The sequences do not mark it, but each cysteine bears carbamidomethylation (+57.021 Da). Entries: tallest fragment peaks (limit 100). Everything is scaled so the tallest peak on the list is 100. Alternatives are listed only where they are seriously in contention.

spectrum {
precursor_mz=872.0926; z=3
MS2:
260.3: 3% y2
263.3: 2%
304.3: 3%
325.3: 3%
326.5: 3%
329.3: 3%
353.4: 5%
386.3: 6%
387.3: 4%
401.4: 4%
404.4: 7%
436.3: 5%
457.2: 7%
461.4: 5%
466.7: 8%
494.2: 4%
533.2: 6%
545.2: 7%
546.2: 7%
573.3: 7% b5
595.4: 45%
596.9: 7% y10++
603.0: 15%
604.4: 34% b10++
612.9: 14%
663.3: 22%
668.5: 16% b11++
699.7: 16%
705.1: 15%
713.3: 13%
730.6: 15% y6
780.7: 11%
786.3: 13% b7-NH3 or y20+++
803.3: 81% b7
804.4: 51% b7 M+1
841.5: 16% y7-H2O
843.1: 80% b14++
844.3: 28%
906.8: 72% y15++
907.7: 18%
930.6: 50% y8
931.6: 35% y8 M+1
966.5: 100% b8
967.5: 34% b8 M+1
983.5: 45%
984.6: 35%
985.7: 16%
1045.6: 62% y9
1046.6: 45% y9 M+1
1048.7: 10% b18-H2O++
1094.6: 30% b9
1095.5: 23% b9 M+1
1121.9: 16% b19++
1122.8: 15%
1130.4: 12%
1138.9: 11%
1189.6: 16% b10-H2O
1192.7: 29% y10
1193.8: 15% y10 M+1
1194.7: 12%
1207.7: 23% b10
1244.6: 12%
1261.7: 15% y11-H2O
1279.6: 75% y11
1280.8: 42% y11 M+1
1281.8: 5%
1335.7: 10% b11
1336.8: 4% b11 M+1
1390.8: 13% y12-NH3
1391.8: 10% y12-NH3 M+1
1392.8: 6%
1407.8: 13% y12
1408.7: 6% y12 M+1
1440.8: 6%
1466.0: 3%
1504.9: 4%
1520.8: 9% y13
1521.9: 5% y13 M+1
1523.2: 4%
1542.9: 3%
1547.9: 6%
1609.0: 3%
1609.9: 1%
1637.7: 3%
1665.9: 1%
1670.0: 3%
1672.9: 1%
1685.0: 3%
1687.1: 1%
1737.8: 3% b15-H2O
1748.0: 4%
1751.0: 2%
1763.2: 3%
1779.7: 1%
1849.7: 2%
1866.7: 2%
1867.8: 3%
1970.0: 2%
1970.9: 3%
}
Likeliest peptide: (ac)-SEASRDDYKIQSFDAETQQLLK (very strong)
Modifications: acetylation on the N-terminus; Formula: C112H176N30O42; Theoretical neutral mass: 2613.2558 Da; Error: +0.0 ppm; Intensity explained: 68%; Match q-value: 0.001; Source protein: MIF4G domain-containing protein (Mif4gd, Q3UBZ5); Position in protein: 2-23; Order taken from the database: S1-R5, A15-E16, T17-Q19, L21-K22

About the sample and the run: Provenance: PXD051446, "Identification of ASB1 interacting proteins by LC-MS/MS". Origin (species): Mus musculus. Peptides were generated by digestion with trypsin. MS/MS acquired on LTQ Orbitrap Velos. Fragment tolerance: 0.5 m/z.